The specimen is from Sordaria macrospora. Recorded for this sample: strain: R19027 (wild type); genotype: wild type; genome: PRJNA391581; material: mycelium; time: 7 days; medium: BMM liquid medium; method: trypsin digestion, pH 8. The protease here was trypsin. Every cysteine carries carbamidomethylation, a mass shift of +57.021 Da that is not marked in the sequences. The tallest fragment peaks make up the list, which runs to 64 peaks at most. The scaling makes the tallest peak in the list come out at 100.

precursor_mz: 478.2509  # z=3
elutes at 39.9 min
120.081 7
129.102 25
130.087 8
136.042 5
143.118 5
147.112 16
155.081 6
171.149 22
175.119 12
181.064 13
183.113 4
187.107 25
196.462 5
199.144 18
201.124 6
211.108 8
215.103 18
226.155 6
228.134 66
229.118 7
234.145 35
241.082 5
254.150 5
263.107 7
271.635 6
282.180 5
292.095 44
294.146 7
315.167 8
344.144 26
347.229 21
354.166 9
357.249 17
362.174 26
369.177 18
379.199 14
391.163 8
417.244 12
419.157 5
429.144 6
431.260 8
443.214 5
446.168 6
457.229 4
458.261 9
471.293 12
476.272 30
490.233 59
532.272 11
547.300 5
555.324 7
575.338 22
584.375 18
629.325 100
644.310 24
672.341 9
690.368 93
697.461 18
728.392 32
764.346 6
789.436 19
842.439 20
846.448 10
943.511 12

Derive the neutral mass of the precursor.
1431.731 Da [(m/z − 1.00728) × 3].

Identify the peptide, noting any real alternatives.
- VVM[Dioxidation]QPGVDVEISK | 90%

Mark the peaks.
129.10 y1-H2O | 130.09 y1-NH3 | 147.11 y1 | 171.15 a2 | 199.14 b2 | 234.15 y2 | 254.15 int PGV | 344.14 int DVE | 347.23 y3 | 362.17 b3 | 369.18 int PGVD | 391.16 int VM[Dioxidation]Q | 443.21 int VDVE | 446.17 int M[Dioxidation]QPG | 457.23 int DVEI | 458.26 y4-H2O | 476.27 y4 | 490.23 b4 | 575.34 y5 | 644.31 b6 | 690.37 y6 | 789.44 y7 | 846.45 y8 | 943.51 y9

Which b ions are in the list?
b2, b3, b4 and b6.

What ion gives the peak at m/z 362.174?
m/z: 362.174 | Ion: b3 | Description: the first 3 residues (VVM), charge 1+

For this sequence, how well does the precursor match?
The theoretical m/z is 478.2499, which gives an error of +2.0 ppm.